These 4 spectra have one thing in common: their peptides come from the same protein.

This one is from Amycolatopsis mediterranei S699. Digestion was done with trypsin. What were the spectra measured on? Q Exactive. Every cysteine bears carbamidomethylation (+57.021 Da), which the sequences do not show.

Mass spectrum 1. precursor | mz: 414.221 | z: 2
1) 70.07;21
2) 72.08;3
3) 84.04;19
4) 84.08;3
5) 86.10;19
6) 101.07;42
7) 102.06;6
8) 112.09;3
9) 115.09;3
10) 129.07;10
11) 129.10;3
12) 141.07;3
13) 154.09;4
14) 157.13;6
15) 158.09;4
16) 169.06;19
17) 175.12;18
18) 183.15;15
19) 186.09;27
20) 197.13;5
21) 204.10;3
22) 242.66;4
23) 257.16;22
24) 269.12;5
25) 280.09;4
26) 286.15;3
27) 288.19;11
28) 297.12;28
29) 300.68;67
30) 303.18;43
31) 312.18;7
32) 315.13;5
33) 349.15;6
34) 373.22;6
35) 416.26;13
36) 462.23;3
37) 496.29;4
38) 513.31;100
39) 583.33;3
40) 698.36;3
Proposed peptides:
1. EGQPIGAR [98%]
Peak annotations:
y5+ 513.31
y3+ 303.18
Imm-Q 101.07
b3-H2O+ 297.12
GQ internal 186.09
y5++ 257.16
Imm-P 70.07
Imm-E-H2O 84.04
Imm-L/I 86.10
b2-H2O+ 169.06
y1+ 175.12
y4+ 416.26
GA internal 129.07
a1+ 102.06
b3+ 315.13
y5-NH3+ 496.29
y1-NH3+ 158.09
y3-NH3+ 286.15
Imm-R-NH3 112.09

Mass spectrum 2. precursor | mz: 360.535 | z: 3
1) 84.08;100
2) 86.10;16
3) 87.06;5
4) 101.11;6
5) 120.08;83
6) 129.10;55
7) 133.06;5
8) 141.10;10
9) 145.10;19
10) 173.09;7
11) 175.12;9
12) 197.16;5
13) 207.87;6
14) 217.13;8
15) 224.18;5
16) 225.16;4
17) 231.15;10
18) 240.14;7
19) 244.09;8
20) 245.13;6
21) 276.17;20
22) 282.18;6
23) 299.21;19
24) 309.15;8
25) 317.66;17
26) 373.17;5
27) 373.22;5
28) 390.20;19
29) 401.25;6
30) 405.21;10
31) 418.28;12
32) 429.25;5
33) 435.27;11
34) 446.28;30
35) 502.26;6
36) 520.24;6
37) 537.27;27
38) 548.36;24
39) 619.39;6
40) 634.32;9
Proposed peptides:
1. KLGFPFKEN [99%]
Peak annotations:
Imm-K-NH3 84.08
Imm-F 120.08
b4+ 446.28
y4+ 537.27
FK internal 276.17
y3+ 390.20
b3+ 299.21
y5++ 317.66
Imm-L/I 86.10
a4+ 418.28
b3-H2O++ 141.10
FKE internal 405.21
y5+ 634.32
y5-NH3++ 309.15
FP-CO internal 217.13
y2-H2O+ 244.09
b3-NH3+ 282.18
a1+ 101.11
y4-NH3+ 520.24
FP internal 245.13
PFKE internal 502.26
y3-NH3+ 373.17
b4-NH3+ 429.25
PFK internal 373.22
Imm-N 87.06
y1+ 133.06
b2-H2O+ 224.18
b2-NH3+ 225.16

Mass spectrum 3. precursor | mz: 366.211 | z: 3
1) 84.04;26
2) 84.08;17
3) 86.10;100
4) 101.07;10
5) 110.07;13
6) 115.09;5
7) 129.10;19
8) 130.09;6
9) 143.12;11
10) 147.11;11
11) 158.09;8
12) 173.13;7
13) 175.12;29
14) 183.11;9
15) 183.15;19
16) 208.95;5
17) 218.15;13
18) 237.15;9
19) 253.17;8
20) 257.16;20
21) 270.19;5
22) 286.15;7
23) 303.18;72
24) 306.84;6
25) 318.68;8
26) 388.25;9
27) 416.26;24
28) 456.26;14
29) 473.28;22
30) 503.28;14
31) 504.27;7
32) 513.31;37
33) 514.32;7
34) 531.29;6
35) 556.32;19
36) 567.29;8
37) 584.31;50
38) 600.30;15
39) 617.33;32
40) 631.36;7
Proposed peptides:
1. LREGQPIGAR [99%]
Peak annotations:
Imm-L/I 86.10
y3+ 303.18
b5+ 584.31
y5+ 513.31
y1+ 175.12
Imm-E-H2O 84.04
y4+ 416.26
y5++ 257.16
a5+ 556.32
b4+ 456.26
Imm-Q 101.07
b2-NH3+ 253.17
y1-NH3+ 158.09
b5-NH3+ 567.29
y3-NH3+ 286.15
b2+ 270.19

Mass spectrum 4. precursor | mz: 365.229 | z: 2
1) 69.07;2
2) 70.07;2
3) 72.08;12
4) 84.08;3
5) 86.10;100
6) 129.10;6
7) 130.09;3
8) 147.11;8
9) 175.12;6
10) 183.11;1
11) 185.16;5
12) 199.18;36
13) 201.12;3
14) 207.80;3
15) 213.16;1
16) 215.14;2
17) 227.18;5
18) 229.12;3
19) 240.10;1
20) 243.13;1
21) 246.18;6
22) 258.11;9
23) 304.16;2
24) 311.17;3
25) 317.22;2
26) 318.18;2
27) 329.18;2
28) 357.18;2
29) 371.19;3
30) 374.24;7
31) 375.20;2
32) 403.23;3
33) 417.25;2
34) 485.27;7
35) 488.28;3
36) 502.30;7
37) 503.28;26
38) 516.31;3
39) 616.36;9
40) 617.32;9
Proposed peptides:
1. LIEGAVK [99%]
Peak annotations:
Imm-L/I 86.10
a2+ 199.18
y5+ 503.28
Imm-V 72.08
EGA internal 258.11
y6+ 616.36
y1+ 147.11
y4+ 374.24
y5-H2O+ 485.27
y2+ 246.18
y1-H2O+ 129.10
b2+ 227.18
y1-NH3+ 130.09
IEGA internal 371.19
Imm-K-NH3 84.08
EGAV internal 357.18
IE-CO internal 215.14
y3+ 317.22
IE internal 243.13
EGA-H2O internal 240.10

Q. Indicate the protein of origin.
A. Large ribosomal subunit protein uL5 (rplE, A0A9R0NRD2).

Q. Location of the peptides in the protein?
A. LIEGAVK (56-62), LREGQPIGAR (86-95), EGQPIGAR (88-95), KLGFPFKEN (179-187).

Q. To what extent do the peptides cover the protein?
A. 14% of the protein: 26 of 187 residues.